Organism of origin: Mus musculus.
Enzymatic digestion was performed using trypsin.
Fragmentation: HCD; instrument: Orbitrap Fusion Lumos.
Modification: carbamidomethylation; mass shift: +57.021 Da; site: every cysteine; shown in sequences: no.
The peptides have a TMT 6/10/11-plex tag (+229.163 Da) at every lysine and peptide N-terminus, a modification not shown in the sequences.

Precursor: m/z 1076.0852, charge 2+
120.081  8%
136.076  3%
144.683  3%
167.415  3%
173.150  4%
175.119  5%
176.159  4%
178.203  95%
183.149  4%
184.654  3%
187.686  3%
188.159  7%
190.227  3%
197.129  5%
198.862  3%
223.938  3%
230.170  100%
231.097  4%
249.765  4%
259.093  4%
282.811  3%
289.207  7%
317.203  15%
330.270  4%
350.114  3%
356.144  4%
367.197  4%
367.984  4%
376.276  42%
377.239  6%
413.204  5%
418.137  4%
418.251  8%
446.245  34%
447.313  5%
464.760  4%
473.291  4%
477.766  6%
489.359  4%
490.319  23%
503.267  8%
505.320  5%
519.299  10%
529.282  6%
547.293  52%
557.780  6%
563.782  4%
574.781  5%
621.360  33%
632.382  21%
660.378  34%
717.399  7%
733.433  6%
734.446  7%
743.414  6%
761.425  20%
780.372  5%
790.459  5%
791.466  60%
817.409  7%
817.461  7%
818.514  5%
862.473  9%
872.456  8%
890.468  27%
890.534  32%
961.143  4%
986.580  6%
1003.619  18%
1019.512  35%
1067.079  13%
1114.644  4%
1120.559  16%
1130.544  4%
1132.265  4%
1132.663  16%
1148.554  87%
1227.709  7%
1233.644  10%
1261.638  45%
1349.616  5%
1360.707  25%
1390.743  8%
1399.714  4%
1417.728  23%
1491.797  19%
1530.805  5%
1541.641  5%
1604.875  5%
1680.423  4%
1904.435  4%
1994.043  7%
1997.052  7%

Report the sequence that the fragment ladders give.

Precursor record: m/z 1076.0852 | charge 2+ | neutral mass 2150.156 Da.

The y ladder begins at 19.018 (water plus a proton) and is read from the C-terminus:
y1 376.276: +357.258 = K(+229.16)
y2 490.319: +114.043 = N
y3 621.360: +131.041 = M
y4 734.446: +113.086 = L/I
y5 791.466: +57.020 = G
y6 890.534: +99.068 = V
y7 1003.619: +113.085 = L/I
y8 1132.663: +129.044 = E
y10 1390.743: +258.080 = possibly E + E
y11 1491.797: +101.054 = T
y12 1604.875: +113.078 = L/I
What is left from the last y ion to MH+: 546.29 = a gap that could be M + W, after taking off the terminal +229.16

b ladder, starting at 1.007 for a proton, read from the N-terminus:
b1 317.203: +316.196 = S with the terminal +229.16
b2 446.245: +129.042 = E
b3 547.293: +101.048 = T
b4 660.378: +113.085 = L/I
b5 761.425: +101.047 = T
b6 890.468: +129.043 = E
b7 1019.512: +129.044 = E
b8 1148.554: +129.042 = E
b9 1261.638: +113.084 = L/I
b10 1360.707: +99.069 = V
b11 1417.728: +57.021 = G
b12 1530.805: +113.077 = L/I
Spacing between the final b ion and MH+ minus water: 602.35 = an unread stretch

The peptide that matches is SETITEEELVGLMNK, with a calculated mass of 2150.155 Da. The masses do not tell L from I, so that choice is not read from the ladders.

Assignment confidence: confident, 99%
Ion assignments:
230.170: whole tag
231.097: int(ET)
259.093: int(EE)
289.207: a1
317.203: b1
376.276: y1
418.251: a2
446.245: b2
473.291: y2-NH3
490.319: y2
519.299: a3
529.282: b3-H2O
547.293: b3
621.360: y3
632.382: a4
660.378: b4
733.433: a5
734.446: y4
743.414: b5-H2O
761.425: b5
791.466: y5
862.473: a6
872.456: b6-H2O
890.468: b6
890.534: y6
1003.619: y7
1019.512: b7
1067.079: prec-H2O^2
1114.644: y8-H2O
1120.559: a8
1130.544: b8-H2O
1132.663: y8
1148.554: b8
1233.644: a9
1261.638: b9
1360.707: b10
1390.743: y10
1399.714: b11-H2O
1417.728: b11
1491.797: y11
1530.805: b12
1604.875: y12